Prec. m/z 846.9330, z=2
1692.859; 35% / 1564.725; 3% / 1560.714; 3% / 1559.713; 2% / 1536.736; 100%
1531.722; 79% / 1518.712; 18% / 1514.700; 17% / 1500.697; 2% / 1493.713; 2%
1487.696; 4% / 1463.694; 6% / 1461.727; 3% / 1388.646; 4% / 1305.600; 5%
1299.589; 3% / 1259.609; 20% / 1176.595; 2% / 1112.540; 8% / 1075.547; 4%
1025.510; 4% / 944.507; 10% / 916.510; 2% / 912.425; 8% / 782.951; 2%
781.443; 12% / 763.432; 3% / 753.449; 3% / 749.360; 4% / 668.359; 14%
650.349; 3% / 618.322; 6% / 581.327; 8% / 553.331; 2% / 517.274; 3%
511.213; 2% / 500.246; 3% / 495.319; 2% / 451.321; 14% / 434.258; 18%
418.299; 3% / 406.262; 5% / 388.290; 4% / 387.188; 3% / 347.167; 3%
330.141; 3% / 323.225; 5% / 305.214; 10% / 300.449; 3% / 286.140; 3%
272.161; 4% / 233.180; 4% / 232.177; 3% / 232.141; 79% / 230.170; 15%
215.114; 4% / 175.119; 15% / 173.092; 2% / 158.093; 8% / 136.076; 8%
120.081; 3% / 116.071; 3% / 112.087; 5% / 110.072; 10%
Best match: (+304.21)-EFSIYMTK(+42.01)DGR
Certainty: high, 90%
Competing matches: nothing close
Modifications: a TMTpro tag on the N-terminus and acetylation on K8
Mass error: +0.1 ppm
Protein: Aspartate aminotransferase, mitochondrial (GOT2, P00505)
Organism: Homo sapiens
Measured neutral mass: 1691.851 Da
Annotation: {"y2": 232.141, "p": 1692.859, "y10": 1259.609, "b1": 434.258, "y1": 175.119, "b3": 668.359, "b4": 781.443, "b5": 944.507, "cleaved tag": 305.214, "y9": 1112.540, "y7": 912.425, "immonium Y": 136.076, "y1-NH3": 158.093, "b2": 581.327, "y5": 618.322, "a1": 406.262, "immonium R-NH3": 112.087, "y6": 749.360, "y2-NH3": 215.114, "TK(+42.01) internal": 272.161, "b6": 1075.547, "y8": 1025.510, "b3-H2O": 650.349, "b9": 1461.727, "b4-H2O": 763.432, "y3": 347.167, "y4": 517.274, "TK(+42.01)D internal": 387.188, "K(+42.01)D internal": 286.140, "y4-NH3": 500.246, "y3-NH3": 330.141, "immonium F": 120.081, "a4": 753.449, "a5": 916.510, "a2": 553.331, "b7": 1176.595}

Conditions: Sample origin: Homo sapiens. Heart tissue reduced/alkylated (TCEP, chloroacetamide), SP3 Lys-C/trypsin digestion, TiO2 then Fe-NTA phosphopeptide enrichment, TMTpro labelling, high-pH reversed-phase fractionation into 12 fractions, nanoLC C18 on Q Exactive HF-X, DDA top15 HCD. Cleavage enzyme: trypsin. For these measurements the instrument was Q Exactive HF-X. Peaks come from MaxQuant's processed lists, in which most multiply charged fragments are given as 1+.